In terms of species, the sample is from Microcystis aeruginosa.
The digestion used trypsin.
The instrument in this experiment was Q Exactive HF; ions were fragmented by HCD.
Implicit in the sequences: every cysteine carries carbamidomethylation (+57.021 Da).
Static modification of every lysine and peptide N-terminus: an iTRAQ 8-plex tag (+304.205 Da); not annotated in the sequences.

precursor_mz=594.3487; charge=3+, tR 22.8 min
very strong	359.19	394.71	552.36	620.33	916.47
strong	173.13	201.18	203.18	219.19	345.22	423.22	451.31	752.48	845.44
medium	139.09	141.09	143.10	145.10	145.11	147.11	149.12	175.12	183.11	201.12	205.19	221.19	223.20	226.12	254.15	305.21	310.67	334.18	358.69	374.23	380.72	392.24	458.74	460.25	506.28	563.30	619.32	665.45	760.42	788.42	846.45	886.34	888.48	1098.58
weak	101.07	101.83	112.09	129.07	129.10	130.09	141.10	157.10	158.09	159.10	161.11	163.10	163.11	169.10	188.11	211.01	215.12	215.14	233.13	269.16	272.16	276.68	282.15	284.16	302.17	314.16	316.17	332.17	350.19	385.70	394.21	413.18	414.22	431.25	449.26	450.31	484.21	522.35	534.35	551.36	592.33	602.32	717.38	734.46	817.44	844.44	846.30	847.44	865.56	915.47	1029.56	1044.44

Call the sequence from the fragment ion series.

Charge 3+ and m/z 594.3487 put the neutral mass of the precursor at 1780.024 Da.

y series, read from the C-terminus, beginning at water plus a proton (19.018):
y1 451.31: +432.29 = K(+304.21)
y2 552.36: +101.05 = T
y3 665.45: +113.09 = L/I
y4 752.48: +87.03 = S
y5 865.56: +113.08 = L/I
The gap from the last y ion to the whole peptide (MH+) is 915.47, which corresponds to an unassigned stretch

b ladder, starting at 1.007 for a proton, read from the N-terminus:
b1 392.24: +391.23 = S with the terminal +304.21
b2 449.26: +57.02 = G
b3 506.28: +57.02 = G
b4 563.30: +57.02 = G
b5 620.33: +57.03 = G
b6 717.38: +97.05 = P
b7 788.42: +71.04 = A
b8 845.44: +57.02 = G
b9 916.47: +71.03 = A
b10 1029.56: +113.09 = L/I

This spectrum was matched to SGGGGPAGALSITK, which has a computed mass of 1780.030 Da. These steps cannot tell L from I.

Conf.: secure
What each peak is: b5 (620.33) | y2 (552.36) | b9 (916.47) | b8 (845.44) | y1 (451.31) | y4 (752.48) | y3 (665.45) | b7 (788.42) | b11-18 (1098.58) | cleaved tag (305.21) | a9 (888.48) | b4 (563.30) | b1 (392.24) | int. GPA (226.12) | int. ALS-18 (254.15) | a7 (760.42) | b3 (506.28) | y5 (865.56) | b5-18 (602.32) | y2-18 (534.35) | y2^2 (276.68) | b2 (449.26) | int. SIT (302.17) | y4-18 (734.46) | a8 (817.44) | b6 (717.38) | b10 (1029.56) | a5 (592.33) | int. ALS (272.16) | int. SIT-18 (284.16) | b2-18 (431.25)